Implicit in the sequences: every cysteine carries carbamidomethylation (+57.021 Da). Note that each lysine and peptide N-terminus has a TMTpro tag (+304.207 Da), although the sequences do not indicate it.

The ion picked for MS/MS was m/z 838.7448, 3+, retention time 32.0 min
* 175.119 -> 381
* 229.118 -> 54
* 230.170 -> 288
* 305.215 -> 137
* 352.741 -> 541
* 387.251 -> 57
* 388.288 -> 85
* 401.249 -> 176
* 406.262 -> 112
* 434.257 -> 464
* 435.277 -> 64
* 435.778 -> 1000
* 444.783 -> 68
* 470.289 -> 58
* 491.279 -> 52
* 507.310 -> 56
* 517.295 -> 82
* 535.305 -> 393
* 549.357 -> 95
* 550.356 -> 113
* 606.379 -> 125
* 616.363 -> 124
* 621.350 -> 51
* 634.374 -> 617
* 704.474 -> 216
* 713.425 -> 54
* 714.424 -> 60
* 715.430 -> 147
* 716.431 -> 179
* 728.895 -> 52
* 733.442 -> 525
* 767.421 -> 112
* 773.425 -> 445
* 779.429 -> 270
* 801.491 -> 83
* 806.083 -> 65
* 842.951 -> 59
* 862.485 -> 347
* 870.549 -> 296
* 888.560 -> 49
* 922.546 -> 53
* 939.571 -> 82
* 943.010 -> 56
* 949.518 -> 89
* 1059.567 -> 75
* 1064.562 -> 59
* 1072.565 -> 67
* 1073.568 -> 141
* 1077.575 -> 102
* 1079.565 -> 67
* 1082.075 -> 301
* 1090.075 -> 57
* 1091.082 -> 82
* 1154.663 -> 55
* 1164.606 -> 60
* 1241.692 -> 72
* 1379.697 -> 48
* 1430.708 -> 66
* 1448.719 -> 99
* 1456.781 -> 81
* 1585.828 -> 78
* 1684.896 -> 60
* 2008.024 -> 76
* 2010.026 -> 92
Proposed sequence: ETVVESQSSQS[+79.9663]PS[+79.9663]PKR, probable, 95%
Modified residues: phosphorylation on S11 and phosphorylation on S13 | Elemental formula: C87[13C]14H172N24[15N]4O41P2 | Precursor error: +2.6 ppm | Taxon: Mus musculus | Measured neutral mass: 2513.213 Da | Residues whose order the peaks leave open: S9-Q10, S11-S13, P14-K15
Peak assignments: 175.12 y1, 229.12 internal VE, 305.22 whole tag, 352.74 y3²⁺, 387.25 y4-H3PO4²⁺, 406.26 a1, 434.26 b1, 435.78 y5-H3PO4²⁺, 507.31 a2, 517.30 b2-H2O, 535.31 b2, 606.38 a3, 616.36 b3-H2O, 634.37 b3, 704.47 y3, 715.43 b4-H2O, 733.44 b4, 806.08 precursor-H3PO4³⁺, 862.49 b5, 870.55 y5-H3PO4, 949.52 b6, 1059.57 b7-H2O, 1077.58 b7, 1164.61 b8, 1379.70 b10, 1448.72 b11-H3PO4

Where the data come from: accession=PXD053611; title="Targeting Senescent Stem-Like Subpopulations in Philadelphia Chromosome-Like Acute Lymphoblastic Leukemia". The sample was sourced from Mus musculus. Sample conditions: run type: fraction series; material: leukemia cells from xenograft; health: CRLF2-rearranged Ph-like B-cell acute lymphoblastic leukemia; treatment: ruxolitinib in vivo; extract: TiO2 phosphopeptide enrichment; mixed channels: ruxolitinib 0, 3, 7, 28, 56 days in two xenograft models; fraction: 4. Cleaved with trypsin. Precursors were fragmented using HCD; instrument: Q Exactive HF.